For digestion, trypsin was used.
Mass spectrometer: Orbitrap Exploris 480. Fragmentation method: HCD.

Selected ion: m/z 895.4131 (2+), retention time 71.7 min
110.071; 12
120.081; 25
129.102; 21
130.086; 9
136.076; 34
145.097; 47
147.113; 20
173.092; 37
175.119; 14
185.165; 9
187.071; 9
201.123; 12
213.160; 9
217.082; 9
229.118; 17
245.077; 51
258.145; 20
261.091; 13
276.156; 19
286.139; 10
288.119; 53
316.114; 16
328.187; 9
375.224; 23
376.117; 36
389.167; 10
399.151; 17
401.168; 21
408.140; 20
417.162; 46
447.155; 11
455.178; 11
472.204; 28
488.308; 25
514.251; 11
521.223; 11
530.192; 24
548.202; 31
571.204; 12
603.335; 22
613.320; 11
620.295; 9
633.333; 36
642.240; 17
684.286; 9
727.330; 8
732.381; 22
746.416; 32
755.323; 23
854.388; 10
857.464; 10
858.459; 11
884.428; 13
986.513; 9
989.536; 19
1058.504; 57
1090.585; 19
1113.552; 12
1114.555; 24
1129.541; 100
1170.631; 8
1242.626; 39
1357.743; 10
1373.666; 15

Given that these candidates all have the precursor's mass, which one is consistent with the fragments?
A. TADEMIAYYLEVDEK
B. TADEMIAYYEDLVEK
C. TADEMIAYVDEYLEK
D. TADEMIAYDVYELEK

Chosen: B (TADEMIAYYEDLVEK).

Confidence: confident, 99%
Annotated peaks: 147.11 is y1+, 276.16 is y2+, 375.22 is y3+, 488.31 is y4+, 603.34 is y5+, 732.38 is y6+, 1058.50 is y8+, 1129.54 is y9+, 1242.63 is y10+, 1373.67 is y11+, 173.09 is b2+, 288.12 is b3+, 417.16 is b4+, 548.20 is b5+, 129.10 is y1-H2O+, 130.09 is y1-NH3+, 258.15 is y2-H2O+, 399.15 is b4-H2O+, 530.19 is b5-H2O+, 145.10 is a2+, 389.17 is a4+, 185.17 is LV-CO internal, 187.07 is AD internal, 201.12 is DL-CO internal, 213.16 is LV internal, 217.08 is DE-CO internal, 229.12 is DL internal, 245.08 is DE internal, 261.09 is EM internal, 316.11 is ADE internal, 328.19 is DLV internal, 376.12 is DEM internal, 408.14 is YED internal, 447.16 is ADEM internal, 521.22 is YEDL internal, 571.20 is YYED internal, 136.08 is Y immonium
Probably mixed in: DGIDLVVIGSHGYGPITGSVLGSVSQR (3+, m/z 895.14): 175.12 is y1+, 286.14 is b3+, 401.17 is b4+, 514.25 is b5+, 613.32 is b6+, 633.33 is y6+, 746.42 is y7+, 989.54 is y10+, 1090.59 is y11+, 1357.74 is y14+